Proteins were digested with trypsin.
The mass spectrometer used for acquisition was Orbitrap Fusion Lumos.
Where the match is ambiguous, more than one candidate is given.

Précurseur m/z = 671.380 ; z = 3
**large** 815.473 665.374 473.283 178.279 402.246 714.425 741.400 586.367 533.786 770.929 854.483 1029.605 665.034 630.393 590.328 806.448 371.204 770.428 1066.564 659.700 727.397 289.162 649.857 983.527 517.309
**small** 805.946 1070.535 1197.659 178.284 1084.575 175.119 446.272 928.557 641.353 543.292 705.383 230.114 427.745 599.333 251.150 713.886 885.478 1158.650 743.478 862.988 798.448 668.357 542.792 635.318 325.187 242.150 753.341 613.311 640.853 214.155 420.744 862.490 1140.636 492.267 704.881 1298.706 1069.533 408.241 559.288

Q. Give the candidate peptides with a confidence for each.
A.
  RGQTLNALETLTQLALNR (0.99)

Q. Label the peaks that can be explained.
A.
m/z 175.119: y1
m/z 289.162: y2
m/z 402.246: y3
m/z 473.283: y4
m/z 586.367: y5
m/z 714.425: y6
m/z 815.473: y7
m/z 408.241: y7^2+
m/z 928.557: y8
m/z 1029.605: y9
m/z 1158.650: y10
m/z 741.400: b7
m/z 371.204: b7^2+
m/z 854.483: b8
m/z 427.745: b8^2+
m/z 983.527: b9
m/z 492.267: b9^2+
m/z 1084.575: b10
m/z 542.792: b10^2+
m/z 1197.659: b11
m/z 599.333: b11^2+
m/z 1298.706: b12
m/z 649.857: b12^2+
m/z 713.886: b13^2+
m/z 770.428: b14^2+
m/z 805.946: b15^2+
m/z 862.490: b16^2+
m/z 798.448: y7-17
m/z 1140.636: y10-18
m/z 1066.564: b10-18
m/z 533.786: b10-18^2+
m/z 590.328: b11-18^2+
m/z 640.853: b12-18^2+
m/z 704.881: b13-18^2+
m/z 665.374: precursor-18^3+
m/z 214.155: internal-QL-28
m/z 230.114: internal-QT
m/z 242.150: internal-QL
m/z 770.929: b14^2+ 13C
m/z 806.448: b15^2+ 13C
m/z 862.988: b16^2+ 13C